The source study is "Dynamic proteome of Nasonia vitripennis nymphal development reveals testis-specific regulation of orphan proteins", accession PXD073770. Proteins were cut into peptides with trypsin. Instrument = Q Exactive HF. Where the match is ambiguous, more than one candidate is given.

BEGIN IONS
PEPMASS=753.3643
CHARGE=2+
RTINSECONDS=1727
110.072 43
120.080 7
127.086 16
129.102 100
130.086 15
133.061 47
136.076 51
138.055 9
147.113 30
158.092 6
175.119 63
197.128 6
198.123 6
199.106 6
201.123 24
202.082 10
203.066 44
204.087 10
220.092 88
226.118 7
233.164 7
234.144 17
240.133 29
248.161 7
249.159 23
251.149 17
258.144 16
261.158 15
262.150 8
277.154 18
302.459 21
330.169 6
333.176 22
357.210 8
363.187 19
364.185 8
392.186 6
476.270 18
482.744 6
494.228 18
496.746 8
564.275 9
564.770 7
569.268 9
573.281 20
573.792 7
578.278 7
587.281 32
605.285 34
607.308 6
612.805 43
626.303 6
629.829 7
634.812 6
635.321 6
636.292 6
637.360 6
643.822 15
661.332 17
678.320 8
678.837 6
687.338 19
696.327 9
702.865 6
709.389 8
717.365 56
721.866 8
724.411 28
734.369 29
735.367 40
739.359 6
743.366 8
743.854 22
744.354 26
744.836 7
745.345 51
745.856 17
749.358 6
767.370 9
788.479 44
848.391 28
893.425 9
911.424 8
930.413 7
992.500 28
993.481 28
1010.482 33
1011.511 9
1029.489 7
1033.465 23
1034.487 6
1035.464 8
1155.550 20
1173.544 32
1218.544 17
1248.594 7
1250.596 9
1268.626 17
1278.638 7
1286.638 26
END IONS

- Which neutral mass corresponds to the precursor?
  (m/z − 1.00728) × 2 = 1504.714 Da.

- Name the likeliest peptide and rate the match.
  EKVDSHAGSVYLSN (prob. 99%)

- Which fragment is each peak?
  220.092: y(2)
136.076: Imm-Y
133.061: y(1)
203.066: y(2)-NH3
110.072: Imm-H
1010.482: b(10)
587.281: b(11)^2+
1173.544: b(11)
240.133: b(2)-H2O
744.354: precursor-H2O^2+
1286.638: b(12)
333.176: y(3)
1155.550: b(11)-H2O
687.338: b(13)^2+
1268.626: b(12)-H2O
258.144: b(2)
643.822: b(12)^2+
202.082: y(2)-H2O
893.425: b(9)-H2O
696.327: b(6)
767.370: b(7)
678.320: b(6)-H2O
911.424: b(9)
496.746: b(10)-H2O^2+
357.210: b(3)
364.185: YLS internal
578.278: y(5)-NH3
1248.594: y(12)
739.359: y(7)
634.812: b(12)-H2O^2+
1034.487: y(10)
749.358: b(7)-H2O

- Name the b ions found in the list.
  b2, b3, b6, b7, b9, b10, b11, b12 and b13.

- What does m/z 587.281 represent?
  The identity of the m/z 587.281 peak is b(11)^2+: the first 11 residues (EKVDSHAGSVY), charge 2+.

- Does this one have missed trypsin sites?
  1, on the C-terminal side of K2.